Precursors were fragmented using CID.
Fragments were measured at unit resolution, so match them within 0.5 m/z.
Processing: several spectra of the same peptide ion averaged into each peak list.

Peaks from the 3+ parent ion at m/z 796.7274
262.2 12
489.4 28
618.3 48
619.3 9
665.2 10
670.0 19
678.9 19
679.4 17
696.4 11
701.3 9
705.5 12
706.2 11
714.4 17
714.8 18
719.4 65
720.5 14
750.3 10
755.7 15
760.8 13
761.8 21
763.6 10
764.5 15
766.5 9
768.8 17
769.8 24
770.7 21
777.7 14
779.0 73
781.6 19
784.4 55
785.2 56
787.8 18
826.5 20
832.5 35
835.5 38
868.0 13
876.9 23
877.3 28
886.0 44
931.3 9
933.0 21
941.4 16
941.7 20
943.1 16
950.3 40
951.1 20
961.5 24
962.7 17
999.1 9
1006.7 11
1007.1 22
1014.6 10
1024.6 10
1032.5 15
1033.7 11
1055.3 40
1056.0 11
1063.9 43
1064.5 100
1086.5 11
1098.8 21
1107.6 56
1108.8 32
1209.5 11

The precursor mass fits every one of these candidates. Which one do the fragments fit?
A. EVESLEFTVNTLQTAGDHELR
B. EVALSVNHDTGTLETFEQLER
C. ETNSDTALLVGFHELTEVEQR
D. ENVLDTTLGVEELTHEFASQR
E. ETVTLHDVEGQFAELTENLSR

Candidate E, ETVTLHDVEGQFAELTENLSR. In terms of matched b and y ions, the counts are 2 for A, 3 for B, 6 for C, 4 for D and 18 for E.

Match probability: 0.99
Fragment ions:
- y2, 262.2
- y4, 489.4
- y5, 618.3
- y5 13C, 619.3
- b12-H2O 2+, 670.0
- b12 2+, 678.9
- b13-H2O 2+, 705.5
- b13 2+, 714.4
- y6, 719.4
- y6 13C, 720.5
- b14 2+, 779.0
- b15-H2O 2+, 826.5
- y7, 832.5
- b15 2+, 835.5
- b16 2+, 886.0
- b17-H2O 2+, 941.7
- b17 2+, 950.3
- y8, 961.5
- b9, 1024.6
- y9, 1032.5
- y9 13C, 1033.7
- b19 2+, 1064.5
- b20 2+, 1107.6